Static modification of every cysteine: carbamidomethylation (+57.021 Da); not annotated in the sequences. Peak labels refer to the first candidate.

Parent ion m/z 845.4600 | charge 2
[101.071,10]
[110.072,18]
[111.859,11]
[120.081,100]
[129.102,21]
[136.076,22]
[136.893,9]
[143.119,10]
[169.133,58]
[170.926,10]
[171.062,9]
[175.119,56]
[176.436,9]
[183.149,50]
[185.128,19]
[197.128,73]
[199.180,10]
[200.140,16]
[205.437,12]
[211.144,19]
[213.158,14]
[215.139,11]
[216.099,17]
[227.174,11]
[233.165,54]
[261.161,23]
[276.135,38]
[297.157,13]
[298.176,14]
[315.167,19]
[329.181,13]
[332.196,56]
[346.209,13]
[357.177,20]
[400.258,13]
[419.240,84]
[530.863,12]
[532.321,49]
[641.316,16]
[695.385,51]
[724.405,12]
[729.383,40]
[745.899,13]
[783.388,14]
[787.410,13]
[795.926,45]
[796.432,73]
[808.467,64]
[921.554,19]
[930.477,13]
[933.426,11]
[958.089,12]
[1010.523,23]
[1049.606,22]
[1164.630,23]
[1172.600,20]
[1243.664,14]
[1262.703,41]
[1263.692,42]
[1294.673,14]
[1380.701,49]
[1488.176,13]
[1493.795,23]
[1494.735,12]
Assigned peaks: 175.119 (y(1)), 419.240 (y(3)), 532.321 (y(4)), 695.385 (y(5)), 808.467 (y(6)), 921.554 (y(7)), 1049.606 (y(8)), 1164.630 (y(9)), 1380.701 (y(11)), 1493.795 (y(12)), 795.926 (y(13)(2+)), 197.128 (b(2)), 641.316 (b(6)), 787.410 (y(13)-NH3(2+)), 169.133 (a(2)), 183.149 (int(PL-CO)), 199.180 (int(LL-CO)), 211.144 (int(PL)), 227.174 (int(LL)), 298.176 (int(PLS)), 357.177 (int(DQL)), 101.071 (immonium Q), 120.081 (immonium F), 136.076 (immonium Y), 796.432 (y(13)(2+) 13C)
First choice: VPLSEDQLLYLPFR
Confidence: high, 99%
Calculated monoisotopic mass: 1688.9138 Da
Explained intensity: 57%
Bonds covered: 11 of 13

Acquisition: Sample origin: Homo sapiens. Experimental condition: material: prostate tissue, formalin-fixed paraffin-embedded; method: Super-SILAC spike-in standard, SAX fractionation, Q Exactive; extract: whole cell protein extract, FASP digest. Fragmentation by HCD.